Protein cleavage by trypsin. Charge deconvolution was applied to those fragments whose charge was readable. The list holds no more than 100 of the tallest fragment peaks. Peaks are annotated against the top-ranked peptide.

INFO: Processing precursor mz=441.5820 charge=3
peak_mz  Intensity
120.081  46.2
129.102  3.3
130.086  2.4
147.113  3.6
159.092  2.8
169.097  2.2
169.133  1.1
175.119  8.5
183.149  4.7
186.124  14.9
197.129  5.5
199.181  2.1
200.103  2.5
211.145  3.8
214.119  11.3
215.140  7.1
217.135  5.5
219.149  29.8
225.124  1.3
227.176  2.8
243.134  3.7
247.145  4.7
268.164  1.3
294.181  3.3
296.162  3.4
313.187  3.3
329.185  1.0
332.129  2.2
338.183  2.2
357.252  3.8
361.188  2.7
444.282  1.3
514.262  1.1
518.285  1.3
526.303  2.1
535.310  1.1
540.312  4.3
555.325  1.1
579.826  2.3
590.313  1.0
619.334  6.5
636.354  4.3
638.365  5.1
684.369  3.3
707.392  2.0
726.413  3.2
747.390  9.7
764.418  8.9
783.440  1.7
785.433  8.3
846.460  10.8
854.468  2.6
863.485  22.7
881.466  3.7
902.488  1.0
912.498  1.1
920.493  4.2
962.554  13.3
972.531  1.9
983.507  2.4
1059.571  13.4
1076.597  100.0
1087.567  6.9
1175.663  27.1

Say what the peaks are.
120.081 → immonium F
175.119 → y1
186.124 → int. VN-CO
214.119 → int. VN
219.149 → a2
247.145 → b2
313.187 → int. VNV
329.185 → int. VQT
361.188 → b3
518.285 → y4-NH3
535.310 → y4
579.826 → y10-NH3^2+
619.334 → y5-NH3
636.354 → y5
747.390 → y6-NH3
764.418 → y6
846.460 → y7-NH3
863.485 → y7
962.554 → y8
1059.571 → y9-NH3
1076.597 → y9
1175.663 → y10

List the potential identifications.
* FVNVVQTFGRR [secure]